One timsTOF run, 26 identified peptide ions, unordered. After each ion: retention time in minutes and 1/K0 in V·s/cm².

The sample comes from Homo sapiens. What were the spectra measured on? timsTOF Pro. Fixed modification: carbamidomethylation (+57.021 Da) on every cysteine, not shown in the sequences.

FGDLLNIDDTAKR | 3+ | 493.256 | 55.7 min | 0.818
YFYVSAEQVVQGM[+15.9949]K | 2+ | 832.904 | 59.0 min | 1.070
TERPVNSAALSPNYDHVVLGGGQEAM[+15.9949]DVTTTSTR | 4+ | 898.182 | 54.1 min | 1.120
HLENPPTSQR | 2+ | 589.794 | 14.4 min | 0.891
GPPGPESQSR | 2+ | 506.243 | 12.4 min | 0.823
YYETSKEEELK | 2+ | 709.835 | 24.2 min | 1.027
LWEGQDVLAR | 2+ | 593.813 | 53.2 min | 0.902
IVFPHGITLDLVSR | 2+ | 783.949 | 76.4 min | 1.068
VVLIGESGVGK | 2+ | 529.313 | 43.7 min | 0.872
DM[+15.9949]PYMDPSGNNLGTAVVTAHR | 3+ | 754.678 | 54.1 min | 1.022
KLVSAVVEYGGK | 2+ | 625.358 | 35.1 min | 0.955
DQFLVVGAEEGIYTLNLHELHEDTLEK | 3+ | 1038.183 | 88.4 min | 1.157
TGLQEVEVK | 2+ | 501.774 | 34.0 min | 0.870
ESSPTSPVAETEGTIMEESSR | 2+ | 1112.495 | 59.9 min | 1.190
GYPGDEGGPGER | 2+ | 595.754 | 22.6 min | 0.877
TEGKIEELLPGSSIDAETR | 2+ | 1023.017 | 58.2 min | 1.193
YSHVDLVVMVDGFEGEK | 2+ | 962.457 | 73.9 min | 1.174
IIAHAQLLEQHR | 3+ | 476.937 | 29.6 min | 0.805
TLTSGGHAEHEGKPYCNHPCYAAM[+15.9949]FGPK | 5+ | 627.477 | 31.0 min | 0.960
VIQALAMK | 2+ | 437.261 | 38.8 min | 0.807
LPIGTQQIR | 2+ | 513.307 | 39.4 min | 0.841
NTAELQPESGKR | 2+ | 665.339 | 35.7 min | 0.939
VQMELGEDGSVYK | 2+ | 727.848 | 47.7 min | 1.002
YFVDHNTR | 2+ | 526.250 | 19.1 min | 0.849
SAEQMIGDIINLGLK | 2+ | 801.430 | 96.4 min | 1.047
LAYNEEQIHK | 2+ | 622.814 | 25.6 min | 0.928